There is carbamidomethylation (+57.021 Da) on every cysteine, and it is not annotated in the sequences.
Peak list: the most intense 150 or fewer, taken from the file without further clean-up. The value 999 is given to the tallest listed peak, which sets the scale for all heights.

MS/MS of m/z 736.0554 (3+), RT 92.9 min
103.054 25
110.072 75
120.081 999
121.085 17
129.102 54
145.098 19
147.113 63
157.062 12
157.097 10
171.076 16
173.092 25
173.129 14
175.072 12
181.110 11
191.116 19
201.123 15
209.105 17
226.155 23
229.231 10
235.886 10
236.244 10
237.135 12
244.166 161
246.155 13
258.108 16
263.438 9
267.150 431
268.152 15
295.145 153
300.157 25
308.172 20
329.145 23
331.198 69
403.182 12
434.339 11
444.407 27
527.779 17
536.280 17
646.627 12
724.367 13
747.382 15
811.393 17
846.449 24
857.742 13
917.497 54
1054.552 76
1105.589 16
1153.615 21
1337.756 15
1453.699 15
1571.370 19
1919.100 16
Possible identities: {"FFATSSIDALVHAVESSLSPK": "99%"}
Mods: none; Theoretical neutral mass: 2205.1317 Da; Matched intensity: 88%; Backbone bonds with an ion: 10 of 20; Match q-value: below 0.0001; Measured neutral mass: 2205.144 Da; Order not fixed by the main ion series: A3-D8, A9-L10, E15-L18
Interpreted peaks:
110.072,imm H
120.081,imm F
121.085,imm F+i
129.102,y1-18
145.098,internal AT-28
147.113,y1
157.062,internal SS-18
157.097,y3-18(2+)
173.092,internal AT
173.129,internal SI-28
175.072,internal SS
181.110,internal HA-28
201.123,internal SI
209.105,internal HA
226.155,y2-18
237.135,internal VH
244.166,y2
267.150,a2
268.152,a2+i
295.145,b2
300.157,internal IDA
308.172,internal VHA
331.198,y3
403.182,internal SSID
527.779,y10(2+)
747.382,y7
846.449,y8
917.497,y9
1054.552,y10
1153.615,y11
1337.756,y13

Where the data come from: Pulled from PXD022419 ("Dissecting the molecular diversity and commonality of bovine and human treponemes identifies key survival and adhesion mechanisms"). Recorded for this sample: material: cell pellet. Proteolysis: trypsin. Mass spectrometer used: Q Exactive.